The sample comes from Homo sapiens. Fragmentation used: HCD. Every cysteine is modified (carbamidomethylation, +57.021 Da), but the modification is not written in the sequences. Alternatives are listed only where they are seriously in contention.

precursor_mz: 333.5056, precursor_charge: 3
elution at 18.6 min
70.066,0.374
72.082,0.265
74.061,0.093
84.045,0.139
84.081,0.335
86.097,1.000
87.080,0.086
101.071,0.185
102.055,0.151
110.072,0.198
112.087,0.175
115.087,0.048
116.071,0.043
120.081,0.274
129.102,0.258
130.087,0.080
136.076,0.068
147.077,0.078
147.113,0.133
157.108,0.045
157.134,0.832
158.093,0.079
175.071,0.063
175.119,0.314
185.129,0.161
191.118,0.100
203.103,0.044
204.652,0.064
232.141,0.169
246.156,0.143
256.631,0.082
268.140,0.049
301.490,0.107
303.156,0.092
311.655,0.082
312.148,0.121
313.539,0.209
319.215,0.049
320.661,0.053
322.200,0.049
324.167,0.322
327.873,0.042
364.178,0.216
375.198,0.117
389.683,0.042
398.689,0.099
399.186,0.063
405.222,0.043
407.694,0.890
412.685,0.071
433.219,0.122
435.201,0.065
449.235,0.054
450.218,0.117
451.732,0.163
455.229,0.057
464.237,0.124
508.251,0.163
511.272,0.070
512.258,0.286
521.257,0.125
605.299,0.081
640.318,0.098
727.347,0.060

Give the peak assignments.
immonium Q-NH3 (84.05), immonium L/I (86.10), immonium Q (101.07), immonium H (110.07), immonium R-NH3 (112.09), int. SS-CO (147.08), y1-H2O (157.11), a2 (157.13), y1-NH3 (158.09), int. SS (175.07), y1 (175.12), b2 (185.13), y2 (246.16), y4++ (256.63), y5-NH3++ (312.15), y5++ (320.66), y6++ (364.18), y3 (375.20), y7-H2O++ (398.69), y7++ (407.69), y8-H2O++ (455.23), y8++ (464.24), y4 (512.26), y5 (640.32), y6 (727.35)

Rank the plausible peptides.
ALSSQHQ[Deamidated]AR (very high)